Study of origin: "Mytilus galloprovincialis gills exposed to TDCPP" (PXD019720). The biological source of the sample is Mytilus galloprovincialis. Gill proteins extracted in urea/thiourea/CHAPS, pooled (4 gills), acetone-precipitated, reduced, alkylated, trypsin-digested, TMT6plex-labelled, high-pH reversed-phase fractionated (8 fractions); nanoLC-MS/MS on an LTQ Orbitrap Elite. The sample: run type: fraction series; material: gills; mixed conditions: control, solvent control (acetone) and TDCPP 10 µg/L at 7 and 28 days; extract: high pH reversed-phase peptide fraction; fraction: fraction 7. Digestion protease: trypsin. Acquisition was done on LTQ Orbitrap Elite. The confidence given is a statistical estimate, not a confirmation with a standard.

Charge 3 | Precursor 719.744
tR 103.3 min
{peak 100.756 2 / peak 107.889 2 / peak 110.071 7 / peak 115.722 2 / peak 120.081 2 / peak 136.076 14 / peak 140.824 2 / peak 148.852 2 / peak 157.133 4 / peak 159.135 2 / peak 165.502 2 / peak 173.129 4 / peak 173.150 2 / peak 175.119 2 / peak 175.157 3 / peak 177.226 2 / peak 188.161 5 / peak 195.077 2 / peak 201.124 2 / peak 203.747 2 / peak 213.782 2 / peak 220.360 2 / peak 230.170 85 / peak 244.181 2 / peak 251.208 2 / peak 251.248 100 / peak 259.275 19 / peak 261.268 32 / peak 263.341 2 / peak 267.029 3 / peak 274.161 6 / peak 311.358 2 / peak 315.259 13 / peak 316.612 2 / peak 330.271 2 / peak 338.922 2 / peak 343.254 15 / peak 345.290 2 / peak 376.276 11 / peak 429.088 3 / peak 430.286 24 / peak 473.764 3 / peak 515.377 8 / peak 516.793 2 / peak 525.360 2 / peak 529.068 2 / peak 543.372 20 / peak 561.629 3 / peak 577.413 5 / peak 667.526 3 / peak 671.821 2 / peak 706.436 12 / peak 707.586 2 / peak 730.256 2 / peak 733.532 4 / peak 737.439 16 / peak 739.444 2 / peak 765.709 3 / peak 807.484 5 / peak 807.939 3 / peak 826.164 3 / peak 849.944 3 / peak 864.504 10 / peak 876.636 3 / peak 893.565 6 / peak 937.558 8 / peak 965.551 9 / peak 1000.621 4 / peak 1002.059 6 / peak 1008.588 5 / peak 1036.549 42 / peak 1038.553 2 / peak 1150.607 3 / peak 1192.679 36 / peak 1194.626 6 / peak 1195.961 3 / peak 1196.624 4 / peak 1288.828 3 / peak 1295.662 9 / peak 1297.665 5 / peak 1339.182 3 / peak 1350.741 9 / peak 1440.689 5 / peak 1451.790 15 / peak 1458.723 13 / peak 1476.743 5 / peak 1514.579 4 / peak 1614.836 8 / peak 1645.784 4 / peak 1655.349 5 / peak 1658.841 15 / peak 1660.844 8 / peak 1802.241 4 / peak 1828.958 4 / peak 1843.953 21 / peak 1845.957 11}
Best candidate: [TMT6plex]-ISIYTGTPSDCK[TMT6plex]GK[TMT6plex]
Confidence in the match: 0.99
Mods: a TMT 6/10/11-plex tag on the N-terminus, a TMT 6/10/11-plex tag on K12 and a TMT 6/10/11-plex tag on K14; Monoisotopic mass: 2156.2120 Da; Bonds covered: 10 of 13; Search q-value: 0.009; From protein: Uncharacterized protein (MGAL_10B067132, A0A8B6CJ24); Location: 77-90; Measured neutral mass: 2156.210 Da; Residues the ladder does not order: P8-S9, C11-G13
Fragment assignments:
m/z 136.076: immonium Y
m/z 230.170: tag ion
m/z 315.259: a1
m/z 343.254: b1
m/z 376.276: y1
m/z 430.286: b2
m/z 515.377: a3
m/z 525.360: b3-H2O
m/z 543.372: b3
m/z 706.436: b4
m/z 807.484: b5
m/z 807.939: y11(2+)
m/z 864.504: b6
m/z 893.565: y4
m/z 937.558: a7
m/z 965.551: b7
m/z 1008.588: y5
m/z 1192.679: y7
m/z 1350.741: y9
m/z 1451.790: y10